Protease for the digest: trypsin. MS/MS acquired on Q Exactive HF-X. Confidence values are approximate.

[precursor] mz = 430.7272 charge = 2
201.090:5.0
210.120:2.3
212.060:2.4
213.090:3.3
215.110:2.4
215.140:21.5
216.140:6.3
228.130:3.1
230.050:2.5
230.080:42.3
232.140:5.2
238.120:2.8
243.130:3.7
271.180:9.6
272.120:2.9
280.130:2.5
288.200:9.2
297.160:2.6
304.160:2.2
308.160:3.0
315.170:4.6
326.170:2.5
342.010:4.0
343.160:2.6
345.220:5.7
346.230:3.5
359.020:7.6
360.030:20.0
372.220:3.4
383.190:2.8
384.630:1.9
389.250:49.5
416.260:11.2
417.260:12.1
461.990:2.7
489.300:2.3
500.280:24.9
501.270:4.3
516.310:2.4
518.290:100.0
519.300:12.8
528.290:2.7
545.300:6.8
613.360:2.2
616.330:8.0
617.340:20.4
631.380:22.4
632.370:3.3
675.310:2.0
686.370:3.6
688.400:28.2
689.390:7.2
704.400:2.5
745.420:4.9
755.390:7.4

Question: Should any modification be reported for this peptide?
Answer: None to report.

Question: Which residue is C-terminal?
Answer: That is arginine (R).

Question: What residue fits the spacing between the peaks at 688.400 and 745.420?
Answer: The interval measures 57.020 and matches glycine (G), residue mass 57.021.

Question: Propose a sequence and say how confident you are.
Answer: {"DGGLETIR": "99%"}

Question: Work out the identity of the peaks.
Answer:
internal TI: 215.14
b3: 230.08
y2-NH3: 271.18
y2: 288.20
b4: 343.16
y3-NH3: 372.22
y3: 389.25
y4-H2O: 500.28
y4-NH3: 501.27
y4: 518.29
y5-H2O: 613.36
y5: 631.38
y6: 688.40
y7: 745.42

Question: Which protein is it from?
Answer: Electron transfer flavoprotein subunit beta (Etfb, Q68FU3), residues 167 to 174.

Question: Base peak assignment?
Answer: The peak at m/z 518.290 comes from y4, that is, the last 4 residues (ETIR), charge 1+.